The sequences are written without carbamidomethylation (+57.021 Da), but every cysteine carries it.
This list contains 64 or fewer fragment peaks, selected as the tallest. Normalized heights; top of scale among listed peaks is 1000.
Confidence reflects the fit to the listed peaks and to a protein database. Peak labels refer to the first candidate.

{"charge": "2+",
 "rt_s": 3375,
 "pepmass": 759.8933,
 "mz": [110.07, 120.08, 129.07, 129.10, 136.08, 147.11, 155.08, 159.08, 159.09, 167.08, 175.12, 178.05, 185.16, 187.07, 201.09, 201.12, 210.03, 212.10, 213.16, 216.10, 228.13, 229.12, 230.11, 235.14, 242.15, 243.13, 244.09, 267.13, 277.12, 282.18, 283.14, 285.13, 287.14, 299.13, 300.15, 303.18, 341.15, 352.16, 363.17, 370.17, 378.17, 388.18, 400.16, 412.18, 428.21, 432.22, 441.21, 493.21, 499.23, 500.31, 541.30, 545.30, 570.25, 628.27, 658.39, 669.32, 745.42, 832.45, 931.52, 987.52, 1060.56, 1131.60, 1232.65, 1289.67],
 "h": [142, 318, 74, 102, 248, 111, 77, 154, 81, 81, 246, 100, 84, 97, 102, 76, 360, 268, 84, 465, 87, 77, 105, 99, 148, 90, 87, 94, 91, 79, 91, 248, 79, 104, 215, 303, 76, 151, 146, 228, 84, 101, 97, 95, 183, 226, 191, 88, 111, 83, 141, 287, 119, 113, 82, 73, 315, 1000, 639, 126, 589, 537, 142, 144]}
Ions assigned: 129.07 = int. AG, 159.08 = b2, 175.12 = y1, 201.09 = int. AE, 201.12 = int. SI, 212.10 = b3-H2O, 216.10 = int. SAG, 229.12 = int. EV, 230.11 = b3, 243.13 = int. LE, 287.14 = b4, 300.15 = int. AEV, 303.18 = y2, 370.17 = b5-H2O, 388.18 = b5, 432.22 = y3, 441.21 = b6-H2O, 545.30 = y4, 570.25 = b7-H2O, 658.39 = y5, 669.32 = b8-H2O, 745.42 = y6, 832.45 = y7, 931.52 = y8, 1060.56 = y9, 1131.60 = y10, 1232.65 = y11, 1289.67 = y12
What it could be:
1) ASAGTAEVSSILEQR - 99%
Modifications: none
Chemical formula: C62H107N19O25
Calculated mass: 1517.7686 Da
From protein: ATP synthase subunit alpha (PLOB_00007049, A0ABN8QLY9)
Position in protein: 44-58
Taxon: Porites lobata
Precursor neutral mass: 1517.772 Da

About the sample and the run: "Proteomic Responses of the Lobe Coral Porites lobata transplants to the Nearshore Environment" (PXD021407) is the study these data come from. The sample was sourced from Porites lobata. Conditions of this sample: material: coral fragment; extract: host S9 post-mitochondrial protein fraction, tryptic digest. Proteolysis: trypsin. The instrument in this experiment was Q Exactive; ions were fragmented by HCD.